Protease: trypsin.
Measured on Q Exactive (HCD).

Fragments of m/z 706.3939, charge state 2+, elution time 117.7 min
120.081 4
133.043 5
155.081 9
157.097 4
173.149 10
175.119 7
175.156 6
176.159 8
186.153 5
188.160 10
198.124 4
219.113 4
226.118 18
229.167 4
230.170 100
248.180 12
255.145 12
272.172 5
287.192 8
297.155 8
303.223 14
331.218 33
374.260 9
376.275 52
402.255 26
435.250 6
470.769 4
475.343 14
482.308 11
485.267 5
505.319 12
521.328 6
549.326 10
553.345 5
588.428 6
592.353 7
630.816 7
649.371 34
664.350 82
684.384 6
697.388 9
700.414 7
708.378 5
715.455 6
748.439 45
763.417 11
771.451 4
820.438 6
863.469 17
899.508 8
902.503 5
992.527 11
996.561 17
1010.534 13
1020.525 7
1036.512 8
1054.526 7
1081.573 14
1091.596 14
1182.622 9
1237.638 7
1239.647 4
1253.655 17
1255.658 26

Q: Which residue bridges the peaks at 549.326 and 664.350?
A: The spacing comes out at 115.024. That corresponds to aspartate (D), residue mass 115.027.

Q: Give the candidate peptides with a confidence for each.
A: [+229.1629]-TAFDVGSEK[+229.1629]
Confidence in the match: secure, 99%
Could also be: -

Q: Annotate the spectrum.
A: 230.170 [tag ion], 664.350 [b4], 376.275 [y1], 748.439 [y5], 649.371 [y4], 331.218 [b1], 402.255 [b2], 863.469 [y6], 1081.573 [y8], 303.223 [a1], 1010.534 [y7], 505.319 [y2], 992.527 [y7-H2O], 763.417 [b5], 549.326 [b3], 697.388 [prec-H2O^2], 374.260 [a2], 1036.512 [b8], 592.353 [y3], 521.328 [a3], 820.438 [b6], 157.097 [int. VG], 120.081 [imm. F], 219.113 [int. AF]

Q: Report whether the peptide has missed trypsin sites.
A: None were missed.

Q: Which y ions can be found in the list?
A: y1, y2, y3, y4, y5, y6, y7 and y8.

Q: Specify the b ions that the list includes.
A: b1, b2, b3, b4, b5, b6 and b8.